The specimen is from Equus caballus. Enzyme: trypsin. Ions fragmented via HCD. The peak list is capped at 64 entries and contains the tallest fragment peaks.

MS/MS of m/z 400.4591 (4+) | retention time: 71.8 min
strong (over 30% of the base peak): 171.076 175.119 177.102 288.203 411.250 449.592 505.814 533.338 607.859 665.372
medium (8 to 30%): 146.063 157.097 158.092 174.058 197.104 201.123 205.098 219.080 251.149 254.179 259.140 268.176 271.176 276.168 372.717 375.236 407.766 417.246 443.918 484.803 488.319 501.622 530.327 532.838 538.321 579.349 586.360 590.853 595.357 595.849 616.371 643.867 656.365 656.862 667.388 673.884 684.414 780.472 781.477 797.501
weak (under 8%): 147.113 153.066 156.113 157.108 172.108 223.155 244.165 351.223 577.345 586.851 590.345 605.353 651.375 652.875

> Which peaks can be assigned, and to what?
{"146.063": "a1", "157.108": "y1-H2O", "158.092": "y1-NH3", "174.058": "b1", "175.119": "y1", "271.176": "y2-NH3", "288.203": "y2", "417.246": "y3", "530.327": "y4", "532.838": "y8(2+)", "590.345": "y9(2+)", "667.388": "y5", "780.472": "y6"}

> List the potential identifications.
{"(ac)-MDMDKRIHLELR": "near certain"}

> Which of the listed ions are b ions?
b1.

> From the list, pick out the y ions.
y1, y2, y3, y4, y5, y6, y8 and y9.

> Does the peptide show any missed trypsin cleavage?
Uncut after K5 and R6; total 2.

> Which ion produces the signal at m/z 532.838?
Peak m/z 532.838 -> y8(2+): the last 8 residues (KRIHLELR), charge 2+.